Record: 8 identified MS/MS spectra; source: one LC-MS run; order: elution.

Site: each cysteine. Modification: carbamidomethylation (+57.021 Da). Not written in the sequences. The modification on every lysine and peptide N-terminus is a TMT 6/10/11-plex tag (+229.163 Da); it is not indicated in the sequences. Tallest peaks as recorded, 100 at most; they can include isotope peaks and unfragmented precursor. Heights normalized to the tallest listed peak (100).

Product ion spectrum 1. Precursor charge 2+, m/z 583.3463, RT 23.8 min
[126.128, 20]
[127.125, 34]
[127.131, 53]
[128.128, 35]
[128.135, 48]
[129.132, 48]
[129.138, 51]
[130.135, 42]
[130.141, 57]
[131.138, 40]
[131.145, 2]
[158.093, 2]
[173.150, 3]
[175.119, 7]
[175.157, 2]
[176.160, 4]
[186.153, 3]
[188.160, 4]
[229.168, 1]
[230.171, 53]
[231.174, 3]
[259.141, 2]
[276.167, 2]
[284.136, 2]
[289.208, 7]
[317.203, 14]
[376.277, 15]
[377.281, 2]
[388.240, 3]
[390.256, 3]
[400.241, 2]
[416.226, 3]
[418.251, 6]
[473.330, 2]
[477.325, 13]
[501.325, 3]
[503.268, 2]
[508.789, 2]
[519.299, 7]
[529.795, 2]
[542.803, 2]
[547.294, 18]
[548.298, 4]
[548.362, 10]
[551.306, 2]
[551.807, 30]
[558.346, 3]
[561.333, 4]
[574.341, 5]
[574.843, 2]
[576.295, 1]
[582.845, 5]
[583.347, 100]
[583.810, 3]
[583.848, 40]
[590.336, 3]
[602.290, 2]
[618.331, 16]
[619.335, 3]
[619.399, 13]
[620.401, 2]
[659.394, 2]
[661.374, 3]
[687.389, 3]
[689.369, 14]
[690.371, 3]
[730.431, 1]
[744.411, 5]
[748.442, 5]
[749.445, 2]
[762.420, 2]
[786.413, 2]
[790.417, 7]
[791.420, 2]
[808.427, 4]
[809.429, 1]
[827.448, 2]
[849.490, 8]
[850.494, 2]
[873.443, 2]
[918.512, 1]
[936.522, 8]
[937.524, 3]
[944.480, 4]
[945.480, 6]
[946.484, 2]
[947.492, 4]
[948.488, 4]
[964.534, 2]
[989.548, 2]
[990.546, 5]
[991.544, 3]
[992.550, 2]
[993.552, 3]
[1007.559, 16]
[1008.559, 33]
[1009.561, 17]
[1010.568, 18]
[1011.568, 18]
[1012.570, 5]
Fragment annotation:
376.277,y1 +K
477.325,y2 +T
548.362,y3 +A
619.399,y4 +A
748.442,y5 +E
849.490,y6 +T
317.203,b1 +S
418.251,b2 +T
547.294,b3 +E
618.331,b4 +A
689.369,b5 +A
790.417,b6 +T
730.431,y5-H2O
400.241,b2-H2O
289.208,a1
390.256,a2
519.299,a3
590.336,a4
661.374,a5
762.420,a6
574.341,p-H2O++
583.347,p++
230.171,intact tag
126.128,tag reporter
127.125,tag reporter
127.131,tag reporter
128.128,tag reporter
128.135,tag reporter
129.132,tag reporter
129.138,tag reporter
130.135,tag reporter
130.141,tag reporter
131.138,tag reporter
131.145,tag reporter
231.174,intact tag 13C
377.281,y1 13C
548.298,b3 13C
574.843,p-H2O++ 13C
583.848,p++ 13C
619.335,b4 13C
620.401,y4 13C
690.371,b5 13C
749.445,y5 13C
791.420,b6 13C
850.494,y6 13C
Top candidate: STEAATK (prob. 99%)
Monoisotopic mass: 1164.6756 Da
Precursor error: +2.1 ppm
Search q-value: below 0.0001
Neutral mass: 1164.678 Da
Likely co-fragmented peptide: SAIGEGM[+15.9949]TR (2+), giving y1 175.119, y2 276.167, b2 388.240, b3 501.325, b4 558.346, b5 687.389, b6 744.411

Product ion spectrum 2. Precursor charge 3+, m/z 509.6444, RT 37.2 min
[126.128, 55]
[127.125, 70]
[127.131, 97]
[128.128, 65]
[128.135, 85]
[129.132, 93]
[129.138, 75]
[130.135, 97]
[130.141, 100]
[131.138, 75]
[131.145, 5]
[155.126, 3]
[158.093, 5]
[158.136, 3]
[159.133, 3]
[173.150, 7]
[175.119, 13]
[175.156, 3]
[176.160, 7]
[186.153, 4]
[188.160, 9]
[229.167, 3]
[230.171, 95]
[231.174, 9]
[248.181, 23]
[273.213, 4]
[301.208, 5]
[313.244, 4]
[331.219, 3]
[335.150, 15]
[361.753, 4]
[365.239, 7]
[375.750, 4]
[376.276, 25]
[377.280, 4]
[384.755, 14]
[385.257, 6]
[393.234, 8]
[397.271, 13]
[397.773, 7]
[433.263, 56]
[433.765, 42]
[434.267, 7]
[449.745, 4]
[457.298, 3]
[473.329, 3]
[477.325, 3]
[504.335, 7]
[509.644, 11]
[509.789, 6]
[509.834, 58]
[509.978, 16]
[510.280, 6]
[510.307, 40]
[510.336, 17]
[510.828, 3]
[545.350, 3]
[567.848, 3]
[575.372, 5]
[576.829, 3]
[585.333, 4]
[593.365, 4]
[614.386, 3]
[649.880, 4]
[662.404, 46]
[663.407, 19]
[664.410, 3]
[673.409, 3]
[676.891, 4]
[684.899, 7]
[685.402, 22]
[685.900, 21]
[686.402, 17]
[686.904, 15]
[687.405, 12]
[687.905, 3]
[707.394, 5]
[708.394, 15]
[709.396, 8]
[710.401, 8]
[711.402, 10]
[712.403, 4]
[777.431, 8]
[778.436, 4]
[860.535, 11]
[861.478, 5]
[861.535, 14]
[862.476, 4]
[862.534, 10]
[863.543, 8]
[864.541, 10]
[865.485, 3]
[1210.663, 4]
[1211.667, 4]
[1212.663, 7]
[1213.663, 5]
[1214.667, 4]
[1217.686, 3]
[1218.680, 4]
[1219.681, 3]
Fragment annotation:
376.276,y1 +K
504.335,y2 +Q
575.372,y3 +A
662.404,y4 +S
777.431,y5 +D
567.848,y6++ +K
393.234,b1 +Y
375.750,b2++ +K
433.263,b3++ +D
365.239,a1
509.644,p+++
230.171,intact tag
126.128,tag reporter
127.125,tag reporter
127.131,tag reporter
128.128,tag reporter
128.135,tag reporter
129.132,tag reporter
129.138,tag reporter
130.135,tag reporter
130.141,tag reporter
131.138,tag reporter
131.145,tag reporter
231.174,intact tag 13C
377.280,y1 13C
433.765,b3++ 13C
434.267,b3++ 13C2
509.978,p+++ 13C
663.407,y4 13C
664.410,y4 13C2
778.436,y5 13C
Top candidate: YKDSAQK (prob. 99%)
Monoisotopic mass: 1525.9073 Da
Precursor error: +2.7 ppm
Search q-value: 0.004
From protein: Sodium/potassium-transporting ATPase subunit beta-1 (Atp1b1, P14094)
Neutral mass: 1525.911 Da

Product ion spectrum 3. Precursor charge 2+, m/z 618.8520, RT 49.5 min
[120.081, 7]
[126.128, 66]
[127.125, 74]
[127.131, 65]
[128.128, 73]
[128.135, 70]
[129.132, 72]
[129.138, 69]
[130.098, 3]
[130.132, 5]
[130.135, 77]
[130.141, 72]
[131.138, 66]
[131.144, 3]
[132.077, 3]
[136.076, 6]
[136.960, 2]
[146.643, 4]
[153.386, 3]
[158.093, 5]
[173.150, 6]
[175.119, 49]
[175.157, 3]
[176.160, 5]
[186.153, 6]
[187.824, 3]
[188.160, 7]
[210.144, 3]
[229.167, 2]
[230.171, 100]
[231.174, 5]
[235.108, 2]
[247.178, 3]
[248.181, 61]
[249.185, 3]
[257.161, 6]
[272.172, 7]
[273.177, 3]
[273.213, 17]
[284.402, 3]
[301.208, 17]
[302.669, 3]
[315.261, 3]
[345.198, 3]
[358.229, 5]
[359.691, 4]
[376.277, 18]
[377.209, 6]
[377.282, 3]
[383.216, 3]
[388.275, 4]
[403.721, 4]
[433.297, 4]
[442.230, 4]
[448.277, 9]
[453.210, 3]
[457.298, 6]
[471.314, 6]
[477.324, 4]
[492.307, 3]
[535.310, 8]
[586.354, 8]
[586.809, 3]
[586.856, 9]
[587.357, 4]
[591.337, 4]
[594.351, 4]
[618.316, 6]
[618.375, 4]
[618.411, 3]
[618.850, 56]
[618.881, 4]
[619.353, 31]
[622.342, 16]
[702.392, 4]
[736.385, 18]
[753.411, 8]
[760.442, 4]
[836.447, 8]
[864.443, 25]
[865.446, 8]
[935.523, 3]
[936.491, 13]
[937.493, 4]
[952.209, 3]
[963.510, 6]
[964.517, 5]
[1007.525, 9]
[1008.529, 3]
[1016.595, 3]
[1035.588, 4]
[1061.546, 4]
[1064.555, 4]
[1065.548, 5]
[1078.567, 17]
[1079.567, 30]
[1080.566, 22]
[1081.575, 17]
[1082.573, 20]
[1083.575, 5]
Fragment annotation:
175.119,y1 +R
702.392,y6
936.491,y8 +FS
301.208,b1 +A
448.277,b2 +F
535.310,b3 +S
622.342,b4 +S
736.385,b5 +N
864.443,b6 +Q
963.510,b7 +V
158.093,y1-NH3
257.161,y2-NH3
273.213,a1
836.447,a6
935.523,a7
618.850,p++
120.081,imm. F
230.171,intact tag
126.128,tag reporter
127.125,tag reporter
127.131,tag reporter
128.128,tag reporter
128.135,tag reporter
129.132,tag reporter
129.138,tag reporter
130.132,tag reporter
130.135,tag reporter
130.141,tag reporter
131.138,tag reporter
131.144,tag reporter
231.174,intact tag 13C
619.353,p++ 13C
865.446,b6 13C
937.493,y8 13C
964.517,b7 13C
Top candidate: AFSSNQVVR (prob. 99%)
Monoisotopic mass: 1235.6825 Da
Precursor error: +5.6 ppm
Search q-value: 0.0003
From protein: Nuclear cap-binding protein subunit 3 (Ncbp3, Q8BZR9)
Neutral mass: 1235.689 Da

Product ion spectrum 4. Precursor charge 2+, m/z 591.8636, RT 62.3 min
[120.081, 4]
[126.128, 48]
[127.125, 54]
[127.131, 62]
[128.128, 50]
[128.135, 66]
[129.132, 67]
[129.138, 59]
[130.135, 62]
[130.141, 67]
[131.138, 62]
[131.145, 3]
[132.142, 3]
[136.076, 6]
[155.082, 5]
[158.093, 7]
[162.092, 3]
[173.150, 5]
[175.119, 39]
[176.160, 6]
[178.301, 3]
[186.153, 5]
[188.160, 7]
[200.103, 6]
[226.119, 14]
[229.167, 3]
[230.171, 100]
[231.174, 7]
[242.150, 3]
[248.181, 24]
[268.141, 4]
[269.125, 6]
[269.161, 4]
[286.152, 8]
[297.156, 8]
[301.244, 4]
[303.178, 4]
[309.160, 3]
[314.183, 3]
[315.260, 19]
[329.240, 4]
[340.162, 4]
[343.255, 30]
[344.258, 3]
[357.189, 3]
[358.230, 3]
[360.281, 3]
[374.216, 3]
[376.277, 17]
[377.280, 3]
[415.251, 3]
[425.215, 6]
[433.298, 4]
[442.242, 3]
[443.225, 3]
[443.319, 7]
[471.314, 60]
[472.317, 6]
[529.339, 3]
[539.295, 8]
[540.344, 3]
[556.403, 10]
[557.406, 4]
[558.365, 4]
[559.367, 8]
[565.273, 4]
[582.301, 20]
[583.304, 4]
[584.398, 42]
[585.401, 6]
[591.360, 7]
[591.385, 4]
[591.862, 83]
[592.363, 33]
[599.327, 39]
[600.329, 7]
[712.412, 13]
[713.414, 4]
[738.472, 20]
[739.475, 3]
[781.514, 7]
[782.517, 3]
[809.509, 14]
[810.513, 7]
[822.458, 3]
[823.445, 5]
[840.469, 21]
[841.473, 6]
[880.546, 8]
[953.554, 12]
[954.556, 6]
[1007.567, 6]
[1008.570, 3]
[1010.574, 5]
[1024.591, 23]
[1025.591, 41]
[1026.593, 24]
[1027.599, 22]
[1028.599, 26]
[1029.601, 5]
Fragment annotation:
175.119,y1 +R
303.178,y2 +Q
374.216,y3 +A
599.327,y6 +PGA
712.412,y7 +L
840.469,y8 +Q
343.255,b1 +L
471.314,b2 +Q
584.398,b3 +L
738.472,b5 +PG
809.509,b6 +A
880.546,b7 +A
158.093,y1-NH3
286.152,y2-NH3
357.189,y3-NH3
582.301,y6-NH3
823.445,y8-NH3
315.260,a1
443.319,a2
556.403,a3
781.514,a6
591.862,p++
155.082,int PG
200.103,int AQ
226.119,int PGA
242.150,int QL
297.156,int PGAA
425.215,int PGAAQ
230.171,intact tag
126.128,tag reporter
127.125,tag reporter
127.131,tag reporter
128.128,tag reporter
128.135,tag reporter
129.132,tag reporter
129.138,tag reporter
130.135,tag reporter
130.141,tag reporter
131.138,tag reporter
131.145,tag reporter
132.142,tag reporter 13C
231.174,intact tag 13C
344.258,b1 13C
472.317,b2 13C
557.406,a3 13C
583.304,y6-NH3 13C
585.401,b3 13C
592.363,p++ 13C
600.329,y6 13C
713.414,y7 13C
739.475,b5 13C
782.517,a6 13C
810.513,b6 13C
841.473,y8 13C
Top candidate: LQLPGAAQR (prob. 99%)
Monoisotopic mass: 1181.7083 Da
Precursor error: +3.6 ppm
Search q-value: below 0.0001
From protein: Kelch repeat and BTB domain-containing protein 11 (Kbtbd11, Q8BNW9)
Neutral mass: 1181.713 Da

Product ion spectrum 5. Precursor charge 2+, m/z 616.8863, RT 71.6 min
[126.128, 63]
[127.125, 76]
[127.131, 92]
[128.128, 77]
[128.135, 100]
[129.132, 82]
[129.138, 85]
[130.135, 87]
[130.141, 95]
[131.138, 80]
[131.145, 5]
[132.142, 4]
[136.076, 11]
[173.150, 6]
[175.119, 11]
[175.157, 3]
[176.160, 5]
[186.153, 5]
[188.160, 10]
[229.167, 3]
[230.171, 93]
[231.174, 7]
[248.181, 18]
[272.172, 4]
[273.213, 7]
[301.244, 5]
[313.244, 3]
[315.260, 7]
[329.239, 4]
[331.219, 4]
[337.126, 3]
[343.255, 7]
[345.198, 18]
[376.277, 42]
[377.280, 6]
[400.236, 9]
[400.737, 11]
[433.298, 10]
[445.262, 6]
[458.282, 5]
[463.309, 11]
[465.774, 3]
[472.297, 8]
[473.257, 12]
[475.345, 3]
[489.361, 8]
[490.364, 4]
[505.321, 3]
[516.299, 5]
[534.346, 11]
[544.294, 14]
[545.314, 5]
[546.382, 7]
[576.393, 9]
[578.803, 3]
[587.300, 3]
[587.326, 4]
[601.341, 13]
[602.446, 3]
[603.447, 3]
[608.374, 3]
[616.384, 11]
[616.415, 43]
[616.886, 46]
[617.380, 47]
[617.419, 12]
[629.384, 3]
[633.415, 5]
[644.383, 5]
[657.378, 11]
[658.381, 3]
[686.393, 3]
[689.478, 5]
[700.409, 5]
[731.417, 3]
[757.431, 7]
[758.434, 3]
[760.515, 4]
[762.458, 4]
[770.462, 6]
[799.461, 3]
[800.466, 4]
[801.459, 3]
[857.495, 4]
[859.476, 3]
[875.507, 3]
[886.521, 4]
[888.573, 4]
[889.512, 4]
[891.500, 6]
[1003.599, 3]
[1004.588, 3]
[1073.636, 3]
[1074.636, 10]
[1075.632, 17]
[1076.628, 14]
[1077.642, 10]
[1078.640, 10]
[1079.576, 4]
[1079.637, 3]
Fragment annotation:
376.277,y1 +K
463.309,y2 +S
576.393,y3 +L
689.478,y4 +L
760.515,y5 +A
888.573,y6 +Q
345.198,b1 +D
473.257,b2 +Q
544.294,b3 +A
657.378,b4 +L
770.462,b5 +L
857.495,b6 +S
445.262,a2
516.299,a3
629.384,a4
608.374,p-NH3++
616.886,p++
230.171,intact tag
126.128,tag reporter
127.125,tag reporter
127.131,tag reporter
128.128,tag reporter
128.135,tag reporter
129.132,tag reporter
129.138,tag reporter
130.135,tag reporter
130.141,tag reporter
131.138,tag reporter
131.145,tag reporter
132.142,tag reporter 13C
231.174,intact tag 13C
377.280,y1 13C
658.381,b4 13C
Top candidate: DQALLSK (prob. 99%)
Monoisotopic mass: 1231.7542 Da
Precursor error: +3.1 ppm
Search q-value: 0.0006
From protein: E3 ubiquitin-protein ligase UBR4 (Ubr4, A2AN08)
Neutral mass: 1231.758 Da
Likely co-fragmented peptide: LEEVTGK (2+), giving y2 433.298, b2 472.297, y3 534.346, b3 601.341, y4 633.415, b4 700.409, y5 762.458, b5 801.459, y6 891.500

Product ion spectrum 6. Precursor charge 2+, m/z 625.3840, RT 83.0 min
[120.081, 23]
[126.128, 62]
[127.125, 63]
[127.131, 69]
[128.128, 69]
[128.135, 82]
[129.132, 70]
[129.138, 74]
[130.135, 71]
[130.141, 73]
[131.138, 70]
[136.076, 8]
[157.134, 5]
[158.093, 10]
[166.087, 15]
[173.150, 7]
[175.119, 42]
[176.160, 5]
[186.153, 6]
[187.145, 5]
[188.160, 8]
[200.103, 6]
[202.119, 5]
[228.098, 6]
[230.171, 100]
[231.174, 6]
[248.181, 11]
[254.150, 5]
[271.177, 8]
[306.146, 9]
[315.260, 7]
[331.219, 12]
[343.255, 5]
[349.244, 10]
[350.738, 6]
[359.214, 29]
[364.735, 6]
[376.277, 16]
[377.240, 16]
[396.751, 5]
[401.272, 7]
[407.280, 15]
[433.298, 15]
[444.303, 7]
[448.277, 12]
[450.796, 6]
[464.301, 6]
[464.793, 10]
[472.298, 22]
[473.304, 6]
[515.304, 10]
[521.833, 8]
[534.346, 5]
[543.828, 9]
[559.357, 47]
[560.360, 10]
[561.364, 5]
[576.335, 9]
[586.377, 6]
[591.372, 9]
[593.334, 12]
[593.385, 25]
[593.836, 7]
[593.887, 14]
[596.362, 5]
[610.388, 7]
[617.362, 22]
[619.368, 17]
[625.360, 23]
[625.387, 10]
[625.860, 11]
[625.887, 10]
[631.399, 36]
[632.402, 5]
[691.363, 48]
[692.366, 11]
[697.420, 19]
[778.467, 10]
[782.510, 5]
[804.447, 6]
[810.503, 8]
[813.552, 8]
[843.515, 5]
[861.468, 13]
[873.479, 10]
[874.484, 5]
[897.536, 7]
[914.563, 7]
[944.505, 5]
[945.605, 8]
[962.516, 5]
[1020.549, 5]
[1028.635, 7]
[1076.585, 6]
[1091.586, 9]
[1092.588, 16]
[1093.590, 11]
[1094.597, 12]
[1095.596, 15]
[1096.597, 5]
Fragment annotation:
376.277,y1 +K
433.298,y2 +G
534.346,y3 +T
631.399,y4 +P
778.467,y5 +F
359.214,b1 +E
472.298,b2 +L
619.368,b3 +F
331.219,a1
444.303,a2
591.372,a3
120.081,imm. F
230.171,intact tag
126.128,tag reporter
127.125,tag reporter
127.131,tag reporter
128.128,tag reporter
128.135,tag reporter
129.132,tag reporter
129.138,tag reporter
130.135,tag reporter
130.141,tag reporter
131.138,tag reporter
231.174,intact tag 13C
473.304,b2 13C
632.402,y4 13C
Top candidate: ELFPTGK (prob. 99%)
Monoisotopic mass: 1248.7484 Da
Precursor error: +4.1 ppm
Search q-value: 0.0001
Neutral mass: 1248.753 Da

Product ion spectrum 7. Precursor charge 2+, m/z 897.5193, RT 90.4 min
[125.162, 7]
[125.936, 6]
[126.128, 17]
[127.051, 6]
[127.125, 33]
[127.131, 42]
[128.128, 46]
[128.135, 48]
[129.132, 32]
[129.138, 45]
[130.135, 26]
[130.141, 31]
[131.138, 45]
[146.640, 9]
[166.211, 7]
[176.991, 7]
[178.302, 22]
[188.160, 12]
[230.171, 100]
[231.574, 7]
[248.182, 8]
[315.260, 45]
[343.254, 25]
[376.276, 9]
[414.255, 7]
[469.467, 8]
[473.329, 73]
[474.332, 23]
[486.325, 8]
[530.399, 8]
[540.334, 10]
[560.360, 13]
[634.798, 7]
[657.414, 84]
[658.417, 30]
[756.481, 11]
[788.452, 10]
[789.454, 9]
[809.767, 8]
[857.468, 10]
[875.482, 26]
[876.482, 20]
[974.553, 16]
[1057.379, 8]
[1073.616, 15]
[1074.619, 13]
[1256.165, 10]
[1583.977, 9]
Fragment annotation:
376.276,y1 +K
473.329,y2 +P
560.360,y3 +S
657.414,y4 +P
756.481,y5 +V
343.254,b1 +I
540.334,b3-CH4SO
788.452,b5-CH4SO
875.482,b6-CH4SO
974.553,b7-CH4SO
1073.616,b8-CH4SO
315.260,a1
230.171,intact tag
126.128,tag reporter
127.125,tag reporter
127.131,tag reporter
128.128,tag reporter
128.135,tag reporter
129.132,tag reporter
129.138,tag reporter
130.135,tag reporter
130.141,tag reporter
131.138,tag reporter
474.332,y2 13C
658.417,y4 13C
789.454,b5-CH4SO 13C
876.482,b6-CH4SO 13C
1074.619,b8-CH4SO 13C
Top candidate: IM[+15.9949]NTFSVVPSPK (prob. 90%)
Monoisotopic mass: 1793.0163 Da
Precursor error: +4.3 ppm
Neutral mass: 1793.024 Da

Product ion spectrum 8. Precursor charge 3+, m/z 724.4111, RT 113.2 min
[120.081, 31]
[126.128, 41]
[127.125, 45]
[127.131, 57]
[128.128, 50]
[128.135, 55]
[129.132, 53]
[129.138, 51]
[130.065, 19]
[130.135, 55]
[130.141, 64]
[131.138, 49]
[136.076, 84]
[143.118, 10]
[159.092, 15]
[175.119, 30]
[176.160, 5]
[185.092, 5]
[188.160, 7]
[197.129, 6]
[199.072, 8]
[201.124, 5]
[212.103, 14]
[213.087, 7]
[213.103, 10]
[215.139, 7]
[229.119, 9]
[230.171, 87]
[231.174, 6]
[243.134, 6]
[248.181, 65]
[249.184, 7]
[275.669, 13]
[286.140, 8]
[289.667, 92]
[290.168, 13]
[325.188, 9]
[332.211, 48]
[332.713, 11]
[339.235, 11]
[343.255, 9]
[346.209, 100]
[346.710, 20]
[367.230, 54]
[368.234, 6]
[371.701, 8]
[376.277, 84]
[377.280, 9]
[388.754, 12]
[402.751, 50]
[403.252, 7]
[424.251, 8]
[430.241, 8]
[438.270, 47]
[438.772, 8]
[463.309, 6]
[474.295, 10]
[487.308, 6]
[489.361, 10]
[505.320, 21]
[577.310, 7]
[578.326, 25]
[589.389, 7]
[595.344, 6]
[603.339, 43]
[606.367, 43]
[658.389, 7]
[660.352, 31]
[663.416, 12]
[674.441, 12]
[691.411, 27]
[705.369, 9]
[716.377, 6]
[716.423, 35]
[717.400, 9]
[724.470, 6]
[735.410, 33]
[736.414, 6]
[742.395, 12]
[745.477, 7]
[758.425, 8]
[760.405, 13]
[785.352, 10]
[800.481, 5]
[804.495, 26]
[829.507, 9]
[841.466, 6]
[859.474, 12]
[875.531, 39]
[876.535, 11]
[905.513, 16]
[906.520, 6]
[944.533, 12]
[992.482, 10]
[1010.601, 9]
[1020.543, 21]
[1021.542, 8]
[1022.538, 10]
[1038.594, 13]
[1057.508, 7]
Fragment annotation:
376.277,y1 +K
505.320,y2 +E
606.367,y3 +T
735.410,y4 +E
905.513,y6 +GL
1020.543,y7 +D
367.230,b1 +H
578.326,b3 +PN
289.667,b3++
691.411,b4 +I
346.209,b4++
804.495,b5 +L
402.751,b5++
875.531,b6 +A
438.270,b6++
1038.594,b7 +Y
487.308,y2-H2O
717.400,y4-H2O
339.235,a1
663.416,a4
1010.601,a7
201.124,int ID-CO
212.103,int PN
215.139,int LE-CO
229.119,int ID
243.134,int LE
286.140,int IDG
325.188,int PNI
136.076,imm. Y
230.171,intact tag
126.128,tag reporter
127.125,tag reporter
127.131,tag reporter
128.128,tag reporter
128.135,tag reporter
129.132,tag reporter
129.138,tag reporter
130.135,tag reporter
130.141,tag reporter
131.138,tag reporter
231.174,intact tag 13C
290.168,b3++ 13C
346.710,b4++ 13C
368.234,b1 13C
377.280,y1 13C
403.252,b5++ 13C
438.772,b6++ 13C
736.414,y4 13C
876.535,b6 13C
906.520,y6 13C
1021.542,y7 13C
1022.538,y7 13C2
Top candidate: HPNILAYIDGLETEK (prob. 99%)
Monoisotopic mass: 2170.2040 Da
Precursor error: +3.5 ppm
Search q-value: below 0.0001
From protein: N-terminal kinase-like protein (Scyl1, Q9EQC5)
Neutral mass: 2170.211 Da

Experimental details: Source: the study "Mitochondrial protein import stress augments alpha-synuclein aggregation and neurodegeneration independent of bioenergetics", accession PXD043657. The origin of the sample is Mus musculus. Conditions of this sample: material: spinal cord, Triton X-100 insoluble fraction; extract: 0.5% Triton X-100 insoluble fraction. Enzyme: trypsin. Acquisition was done on Orbitrap Fusion Lumos.